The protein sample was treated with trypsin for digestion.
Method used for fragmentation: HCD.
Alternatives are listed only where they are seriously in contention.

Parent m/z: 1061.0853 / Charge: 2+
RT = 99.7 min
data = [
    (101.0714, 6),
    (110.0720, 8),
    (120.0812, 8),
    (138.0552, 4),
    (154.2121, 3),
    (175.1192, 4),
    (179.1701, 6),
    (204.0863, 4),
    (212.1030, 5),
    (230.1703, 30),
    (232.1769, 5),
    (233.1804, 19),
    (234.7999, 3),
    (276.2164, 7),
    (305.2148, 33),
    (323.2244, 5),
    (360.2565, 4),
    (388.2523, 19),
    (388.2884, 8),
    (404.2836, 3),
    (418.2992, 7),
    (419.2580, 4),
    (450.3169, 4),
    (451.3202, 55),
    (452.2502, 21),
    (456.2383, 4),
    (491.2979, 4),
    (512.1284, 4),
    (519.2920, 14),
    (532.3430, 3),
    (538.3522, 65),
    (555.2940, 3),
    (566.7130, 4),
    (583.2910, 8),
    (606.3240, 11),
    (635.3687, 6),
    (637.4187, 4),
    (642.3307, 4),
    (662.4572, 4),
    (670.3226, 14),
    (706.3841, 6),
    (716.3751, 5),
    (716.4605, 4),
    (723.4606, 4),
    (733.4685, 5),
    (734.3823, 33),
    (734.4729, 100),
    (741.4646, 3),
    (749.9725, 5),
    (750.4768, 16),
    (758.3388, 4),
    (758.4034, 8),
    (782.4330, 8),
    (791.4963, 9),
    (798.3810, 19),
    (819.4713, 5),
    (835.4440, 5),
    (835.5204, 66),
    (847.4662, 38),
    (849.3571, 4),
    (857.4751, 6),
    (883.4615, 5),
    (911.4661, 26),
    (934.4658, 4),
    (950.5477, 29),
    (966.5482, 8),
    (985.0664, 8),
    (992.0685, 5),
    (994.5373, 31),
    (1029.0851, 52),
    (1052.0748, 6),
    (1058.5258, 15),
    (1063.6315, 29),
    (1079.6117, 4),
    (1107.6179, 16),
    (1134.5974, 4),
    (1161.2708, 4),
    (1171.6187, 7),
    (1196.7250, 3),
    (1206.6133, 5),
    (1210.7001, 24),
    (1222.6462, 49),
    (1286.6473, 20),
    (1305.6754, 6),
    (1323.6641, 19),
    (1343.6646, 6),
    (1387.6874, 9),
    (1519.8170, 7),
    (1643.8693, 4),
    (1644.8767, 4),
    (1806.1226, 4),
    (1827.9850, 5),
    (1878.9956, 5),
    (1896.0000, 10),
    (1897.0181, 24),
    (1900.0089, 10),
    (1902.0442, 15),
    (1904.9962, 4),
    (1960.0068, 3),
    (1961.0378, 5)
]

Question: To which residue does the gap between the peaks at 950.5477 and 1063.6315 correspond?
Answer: Observed 113.0838, residue mass 113.0841, matched to leucine or isoleucine (L/I).

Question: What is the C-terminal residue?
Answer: K (lysine).

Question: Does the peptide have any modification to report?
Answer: Yes. To be listed: a TMTpro tag on the N-terminus, oxidation on M1 and a TMTpro tag on K13.

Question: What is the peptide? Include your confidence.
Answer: (tmtpro)-M(ox)MSQLFLDTPVSK(tmtpro)
Match confidence: confident, 98%

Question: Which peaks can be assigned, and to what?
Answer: 101.0714: imm. Q | 120.0812: imm. F | 305.2148: cleaved tag | 451.3202: y1 | 452.2502: b1 | 519.2920: b2-CH4SO | 538.3522: y2 | 555.2940: a2 | 583.2910: b2 | 606.3240: b3-CH4SO | 637.4187: y3 | 642.3307: a3 | 670.3226: b3 | 716.4605: y4-H2O | 734.3823: b4-CH4SO | 734.4729: y4 | 798.3810: b4 | 835.5204: y5 | 847.4662: b5-CH4SO | 911.4661: b5 | 950.5477: y6 | 994.5373: b6-CH4SO | 1029.0851: p-CH4SO²⁺ | 1052.0748: p-H2O²⁺ | 1058.5258: b6 | 1063.6315: y7 | 1107.6179: b7-CH4SO | 1171.6187: b7 | 1210.7001: y8 | 1222.6462: b8-CH4SO | 1286.6473: b8 | 1387.6874: b9 | 1519.8170: b11-CH4SO

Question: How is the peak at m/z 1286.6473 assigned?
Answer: Peak at m/z 1286.6473, assigned b8: the first 8 residues (MMSQLFLD), charge 1+.